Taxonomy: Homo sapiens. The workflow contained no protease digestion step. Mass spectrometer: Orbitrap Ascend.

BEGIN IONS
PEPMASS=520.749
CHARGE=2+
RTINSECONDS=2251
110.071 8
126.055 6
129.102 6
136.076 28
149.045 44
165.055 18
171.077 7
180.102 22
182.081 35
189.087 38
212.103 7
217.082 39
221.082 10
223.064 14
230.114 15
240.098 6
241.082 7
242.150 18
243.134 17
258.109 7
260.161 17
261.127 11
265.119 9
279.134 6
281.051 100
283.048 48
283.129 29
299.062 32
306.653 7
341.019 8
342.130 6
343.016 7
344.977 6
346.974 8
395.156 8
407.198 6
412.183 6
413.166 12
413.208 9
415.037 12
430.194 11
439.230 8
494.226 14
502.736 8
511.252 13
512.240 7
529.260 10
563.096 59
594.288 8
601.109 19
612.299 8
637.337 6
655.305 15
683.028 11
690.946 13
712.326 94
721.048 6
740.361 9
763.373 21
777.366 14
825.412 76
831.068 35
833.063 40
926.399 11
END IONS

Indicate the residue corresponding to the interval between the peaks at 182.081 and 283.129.
Difference 101.048, in line with threonine (T) (residue mass 101.048).

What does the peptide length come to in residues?
9 residues in total.

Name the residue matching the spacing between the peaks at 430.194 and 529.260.
The gap amounts to 99.066; the matching residue is valine (V) at residue mass 99.068.

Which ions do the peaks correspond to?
[(182.08, "y1"), (283.13, "y2"), (136.08, "imm Y"), (230.11, "a2"), (494.23, "y4-H2O"), (511.25, "b5-H2O"), (413.17, "b4-NH3"), (430.19, "b4"), (529.26, "b5"), (265.12, "y2-H2O"), (740.36, "b7-H2O"), (612.30, "b6-H2O"), (258.11, "b2"), (512.24, "y4"), (241.08, "b2-NH3"), (240.10, "b2-H2O"), (412.18, "b4-H2O"), (342.13, "b3-NH3")]

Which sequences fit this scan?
{"QETAVTQTY": "99%"}

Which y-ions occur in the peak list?
y1, y2 and y4.